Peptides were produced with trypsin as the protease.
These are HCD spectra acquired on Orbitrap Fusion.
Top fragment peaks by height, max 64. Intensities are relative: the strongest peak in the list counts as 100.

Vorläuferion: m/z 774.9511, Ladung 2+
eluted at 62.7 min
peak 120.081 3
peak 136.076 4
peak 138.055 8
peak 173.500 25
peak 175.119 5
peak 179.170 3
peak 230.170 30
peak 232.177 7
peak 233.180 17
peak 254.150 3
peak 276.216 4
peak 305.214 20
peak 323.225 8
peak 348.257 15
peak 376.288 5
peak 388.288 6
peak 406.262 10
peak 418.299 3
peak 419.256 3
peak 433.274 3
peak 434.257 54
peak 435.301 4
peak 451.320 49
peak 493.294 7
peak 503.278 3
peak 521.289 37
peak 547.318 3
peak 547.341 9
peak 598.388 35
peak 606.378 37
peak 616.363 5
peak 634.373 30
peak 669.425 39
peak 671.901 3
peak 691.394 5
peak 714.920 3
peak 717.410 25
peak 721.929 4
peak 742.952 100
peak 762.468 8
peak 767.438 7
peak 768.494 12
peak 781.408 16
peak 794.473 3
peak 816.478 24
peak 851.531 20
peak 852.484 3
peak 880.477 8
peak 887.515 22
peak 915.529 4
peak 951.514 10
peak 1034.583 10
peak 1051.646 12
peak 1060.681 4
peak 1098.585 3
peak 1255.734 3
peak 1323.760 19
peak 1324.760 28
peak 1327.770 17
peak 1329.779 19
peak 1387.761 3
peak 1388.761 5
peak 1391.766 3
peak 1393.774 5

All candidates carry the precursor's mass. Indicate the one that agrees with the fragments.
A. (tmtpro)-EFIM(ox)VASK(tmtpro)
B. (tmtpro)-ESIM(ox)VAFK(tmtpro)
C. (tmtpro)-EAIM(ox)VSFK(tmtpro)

(B)
The b and y ion matches total 3 for A, 12 for B and 5 for C.

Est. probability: 0.99
Annotation: y1 = 451.320; y2 = 598.388; y3 = 669.425; y4 = 768.494; y5 = 915.529; b1 = 434.257; b2 = 521.289; b3 = 634.373; b4 = 781.408; b5 = 880.477; b6 = 951.514; b7 = 1098.585; y5-CH4SO = 851.531; y7-CH4SO = 1051.646; b2-H2O = 503.278; b3-H2O = 616.363; b4-CH4SO = 717.410; b5-CH4SO = 816.478; b6-CH4SO = 887.515; b7-CH4SO = 1034.583; a1 = 406.262; a2 = 493.294; a3 = 606.378; a5 = 852.484; precursor-CH4SO++ = 742.952; imm(F) = 120.081; whole tag = 305.214